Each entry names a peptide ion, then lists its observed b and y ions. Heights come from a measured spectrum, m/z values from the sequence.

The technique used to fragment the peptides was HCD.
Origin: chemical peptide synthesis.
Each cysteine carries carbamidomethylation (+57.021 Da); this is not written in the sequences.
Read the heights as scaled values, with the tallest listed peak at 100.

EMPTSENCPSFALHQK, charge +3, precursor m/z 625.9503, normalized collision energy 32
147.113 = 12 [y(1)]
261.090 = 13 [b(2)]
275.171 = 18 [y(2)]
298.679 = 3 [y(5)(2+)]
372.214 = 3 [y(6)(2+)]
412.230 = 47 [y(3)]
464.256 = 21 [y(8)(2+)]
525.314 = 26 [y(4)]
544.271 = 13 [y(9)(2+)]
596.352 = 35 [y(5)]
601.293 = 6 [y(10)(2+)]
665.814 = 3 [y(11)(2+)]
709.330 = 17 [y(12)(2+)]
743.420 = 31 [y(6)]
759.854 = 13 [y(13)(2+)]
808.380 = 31 [y(14)(2+)]
830.452 = 19 [y(7)]
927.505 = 100 [y(8)]
1087.535 = 11 [y(9)]
1201.578 = 10 [y(10)]
1330.621 = 4 [y(11)]
1417.653 = 7 [y(12)]

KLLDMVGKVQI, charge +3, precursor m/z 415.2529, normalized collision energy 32
132.102 = 38 [y(1)]
242.186 = 18 [b(2)]
260.160 = 16 [y(2)]
355.270 = 19 [b(3)]
359.229 = 12 [y(3)]
470.297 = 100 [b(4)]
487.324 = 7 [y(4)]
544.345 = 82 [y(5)]
601.338 = 79 [b(5)]
643.414 = 12 [y(6)]
700.406 = 5 [b(6)]
757.428 = 5 [b(7)]
774.454 = 4 [y(7)]

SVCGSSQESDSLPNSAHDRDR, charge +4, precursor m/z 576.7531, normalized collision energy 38
175.119 = 31 [y(1)]
187.108 = 14 [b(2)]
347.138 = 8 [b(3)]
356.504 = 7 [y(9)(3+)]
404.160 = 3 [b(4)]
428.705 = 4 [y(7)(2+)]
446.247 = 6 [y(3)]
485.726 = 10 [y(8)(2+)]
491.192 = 3 [b(5)]
534.253 = 100 [y(9)(2+)]
590.794 = 10 [y(10)(2+)]
634.311 = 41 [y(11)(2+)]
691.824 = 25 [y(12)(2+)]
735.340 = 40 [y(13)(2+)]
799.861 = 14 [y(14)(2+)]

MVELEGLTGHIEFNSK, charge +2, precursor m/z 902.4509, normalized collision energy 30
147.113 = 10 [y(1)]
231.116 = 77 [b(2)]
234.145 = 22 [y(2)]
348.188 = 18 [y(3)]
360.159 = 100 [b(3)]
466.235 = 5 [y(8)(2+)]
473.243 = 15 [b(4)]
495.256 = 29 [y(4)]
516.759 = 3 [y(9)(2+)]
601.812 = 15 [y(11)(2+)]
624.299 = 40 [y(5)]
659.307 = 9 [b(6)]
666.333 = 10 [y(12)(2+)]
722.875 = 13 [y(13)(2+)]
737.383 = 25 [y(6)]
772.391 = 6 [b(7)]
787.396 = 17 [y(14)(2+)]
836.931 = 3 [y(15)(2+)]
873.439 = 2 [b(8)]
874.442 = 15 [y(7)]
931.463 = 43 [y(8)]
1032.511 = 60 [y(9)]
1067.519 = 10 [b(10)]
1145.595 = 11 [y(10)]
1180.603 = 10 [b(11)]
1202.616 = 56 [y(11)]
1309.646 = 10 [b(12)]
1331.659 = 32 [y(12)]
1444.743 = 12 [y(13)]
1456.714 = 2 [b(13)]
1573.786 = 9 [y(14)]

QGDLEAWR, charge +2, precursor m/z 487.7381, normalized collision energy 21
175.119 = 16 [y(1)]
186.087 = 6 [b(2)]
301.114 = 8 [b(3)]
337.685 = 6 [y(5)(2+)]
361.198 = 34 [y(2)]
395.198 = 2 [y(6)(2+)]
414.198 = 4 [b(4)]
423.709 = 1 [y(7)(2+)]
432.235 = 100 [y(3)]
561.278 = 73 [y(4)]
674.362 = 12 [y(5)]
789.389 = 13 [y(6)]
800.357 = 1 [b(7)]
846.410 = 14 [y(7)]

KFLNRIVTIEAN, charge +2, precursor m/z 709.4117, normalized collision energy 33
133.061 = 100 [y(1)]
204.098 = 37 [y(2)]
276.171 = 7 [b(2)]
333.140 = 9 [y(3)]
386.745 = 3 [b(6)(2+)]
389.255 = 3 [b(3)]
436.279 = 10 [b(7)(2+)]
446.225 = 2 [y(4)]
486.803 = 38 [b(8)(2+)]
543.345 = 22 [b(9)(2+)]
607.866 = 34 [b(10)(2+)]
643.385 = 14 [b(11)(2+)]
659.399 = 8 [b(5)]
772.483 = 6 [b(6)]
871.551 = 16 [b(7)]
915.526 = 2 [y(8)]
972.599 = 12 [b(8)]
1029.569 = 4 [y(9)]
1085.683 = 10 [b(9)]
1142.653 = 9 [y(10)]
1214.726 = 17 [b(10)]
1285.763 = 3 [b(11)]
1289.721 = 5 [y(11)]

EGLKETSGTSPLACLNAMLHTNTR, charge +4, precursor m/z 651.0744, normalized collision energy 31
175.119 = 31 [y(1)]
187.071 = 15 [b(2)]
300.155 = 7 [b(3)]
314.662 = 7 [y(5)(2+)]
315.164 = 7 [y(8)(3+)]
390.210 = 9 [y(3)]
436.724 = 6 [y(7)(2+)]
444.217 = 9 [y(11)(3+)]
472.243 = 12 [y(8)(2+)]
491.257 = 39 [y(4)]
529.264 = 18 [y(9)(2+)]
537.941 = 69 [y(14)(3+)]
544.267 = 8 [b(11)(2+)]
557.293 = 9 [b(5)]
585.806 = 36 [y(10)(2+)]
628.316 = 71 [y(5)]
636.328 = 8 [b(13)(2+)]
658.341 = 12 [b(6)]
665.821 = 49 [y(11)(2+)]
701.340 = 99 [y(12)(2+)]
741.400 = 44 [y(6)]
745.373 = 12 [b(7)]
757.882 = 42 [y(13)(2+)]
772.885 = 6 [b(15)(2+)]
802.394 = 17 [b(8)]
806.408 = 100 [y(14)(2+)]
849.924 = 9 [y(15)(2+)]
872.441 = 37 [y(7)]
903.442 = 20 [b(9)]
943.478 = 23 [y(8)]
972.475 = 25 [y(18)(2+)]
990.474 = 20 [b(10)]
1057.521 = 37 [y(9)]
1170.605 = 14 [y(10)]
1271.648 = 7 [b(13)]
1330.635 = 8 [y(11)]

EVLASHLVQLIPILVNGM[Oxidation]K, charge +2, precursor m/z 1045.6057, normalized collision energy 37
147.113 = 30 [y(1)]
229.118 = 44 [b(2)]
294.148 = 20 [y(2)]
342.202 = 23 [b(3)]
351.170 = 31 [y(3)]
413.239 = 10 [b(4)]
465.213 = 50 [y(4)]
489.274 = 10 [b(9)(2+)]
500.271 = 44 [b(5)]
545.816 = 24 [b(10)(2+)]
564.281 = 30 [y(5)]
602.358 = 12 [b(11)(2+)]
637.330 = 72 [b(6)]
677.365 = 25 [y(6)]
750.414 = 100 [b(7)]
849.483 = 68 [b(8)]
887.502 = 50 [y(8)]
977.541 = 71 [b(9)]
1090.625 = 70 [b(10)]
1203.710 = 46 [b(11)]

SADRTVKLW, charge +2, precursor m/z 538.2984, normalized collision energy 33
159.076 = 6 [b(2)]
205.097 = 74 [y(1)]
274.103 = 1 [b(3)]
318.181 = 31 [y(2)]
379.711 = 6 [b(7)(2+)]
401.750 = 6 [y(6)(2+)]
430.204 = 6 [b(4)]
436.253 = 71 [b(8)(2+)]
446.276 = 7 [y(3)]
459.264 = 1 [y(7)(2+)]
494.782 = 1 [y(8)(2+)]
531.252 = 7 [b(5)]
630.321 = 41 [b(6)]
646.392 = 1 [y(5)]
758.416 = 100 [b(7)]
871.500 = 26 [b(8)]
917.520 = 3 [y(7)]

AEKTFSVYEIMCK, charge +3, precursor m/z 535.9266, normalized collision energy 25
147.113 = 35 [y(1)]
201.087 = 8 [b(2)]
307.143 = 27 [y(2)]
329.182 = 6 [b(3)]
422.191 = 49 [y(6)(2+)]
438.184 = 46 [y(3)]
528.256 = 6 [b(9)(2+)]
551.268 = 97 [y(4)]
664.330 = 40 [b(6)]
680.311 = 100 [y(5)]
703.346 = 18 [y(11)(2+)]
763.398 = 70 [b(7)]
843.374 = 88 [y(6)]
926.462 = 6 [b(8)]
1055.504 = 8 [b(9)]